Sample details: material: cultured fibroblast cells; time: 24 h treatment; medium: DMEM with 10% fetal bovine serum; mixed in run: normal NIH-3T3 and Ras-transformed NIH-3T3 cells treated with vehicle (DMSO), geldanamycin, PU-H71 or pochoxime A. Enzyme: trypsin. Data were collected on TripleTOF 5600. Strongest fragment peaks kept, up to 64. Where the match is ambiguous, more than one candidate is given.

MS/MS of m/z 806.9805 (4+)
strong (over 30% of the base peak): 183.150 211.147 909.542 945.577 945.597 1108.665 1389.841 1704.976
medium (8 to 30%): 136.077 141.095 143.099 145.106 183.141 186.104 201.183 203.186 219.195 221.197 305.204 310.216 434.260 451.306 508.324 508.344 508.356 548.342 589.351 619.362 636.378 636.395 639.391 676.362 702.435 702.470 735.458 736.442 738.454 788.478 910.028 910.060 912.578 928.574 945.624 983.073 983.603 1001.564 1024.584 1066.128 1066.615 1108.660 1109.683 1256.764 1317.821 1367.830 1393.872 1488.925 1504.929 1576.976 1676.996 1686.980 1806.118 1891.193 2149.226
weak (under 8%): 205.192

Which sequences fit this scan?
[iTRAQ8plex]-EIEK[iTRAQ8plex]PIAVSELFTTLPIVQGK[iTRAQ8plex]
Certainty: 99%

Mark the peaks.
1704.976 = b(10); 945.597 = y(6); 1108.665 = b(4); 1389.841 = b(7); 909.542 = b(11)++; 1686.980 = b(10)-H2O; 636.395 = y(3); 1488.925 = b(8); 508.344 = y(2); 2149.226 = b(14)-H2O; 910.028 = y(14)-NH3++; 983.073 = b(12)++; 735.458 = y(4); 619.362 = y(3)-NH3; 434.260 = b(1); 1024.584 = b(13)-H2O++; 788.478 = b(9)++; 1676.996 = a(10); 928.574 = y(6)-NH3; 736.442 = b(8)-NH3++

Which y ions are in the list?
y2, y3, y4 and y6.

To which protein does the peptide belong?
Ribonuclease P protein subunit p30 (Rpp30, O88796), residues 47 to 67.

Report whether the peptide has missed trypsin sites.
No site was missed.